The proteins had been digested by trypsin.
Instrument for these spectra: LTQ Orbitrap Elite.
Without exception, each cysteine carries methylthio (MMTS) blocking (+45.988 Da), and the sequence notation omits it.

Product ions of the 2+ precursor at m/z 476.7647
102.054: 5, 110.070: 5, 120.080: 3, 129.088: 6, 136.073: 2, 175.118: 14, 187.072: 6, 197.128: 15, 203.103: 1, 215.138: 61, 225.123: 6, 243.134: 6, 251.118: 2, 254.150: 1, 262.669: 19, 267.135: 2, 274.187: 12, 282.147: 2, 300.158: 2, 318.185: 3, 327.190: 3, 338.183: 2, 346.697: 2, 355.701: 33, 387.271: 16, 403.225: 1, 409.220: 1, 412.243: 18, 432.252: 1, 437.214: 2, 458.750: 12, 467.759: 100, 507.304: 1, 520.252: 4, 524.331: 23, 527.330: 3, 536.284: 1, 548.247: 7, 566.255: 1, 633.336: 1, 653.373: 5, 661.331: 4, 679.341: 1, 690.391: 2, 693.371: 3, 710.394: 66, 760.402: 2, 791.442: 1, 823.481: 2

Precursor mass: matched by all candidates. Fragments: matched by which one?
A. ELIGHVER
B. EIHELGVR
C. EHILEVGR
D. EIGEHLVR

D (EIGEHLVR). Matches among the b and y ions: 7 for A, 8 for B, 3 for C and 15 for D.

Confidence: almost certain
Assignments: 175.118 y(1); 274.187 y(2); 387.271 y(3); 524.331 y(4); 262.669 y(4) 2+; 653.373 y(5); 327.190 y(5) 2+; 710.394 y(6); 355.701 y(6) 2+; 823.481 y(7); 412.243 y(7) 2+; 243.134 b(2); 300.158 b(3); 566.255 b(5); 679.341 b(6); 507.304 y(4)-NH3; 318.185 y(5)-H2O 2+; 693.371 y(6)-NH3; 346.697 y(6)-H2O 2+; 225.123 b(2)-H2O; 282.147 b(3)-H2O; 548.247 b(5)-H2O; 661.331 b(6)-H2O; 760.402 b(7)-H2O; 102.054 a(1); 215.138 a(2); 467.759 prec-H2O 2+; 187.072 int GE; 437.214 int IGEH; 110.070 imm. H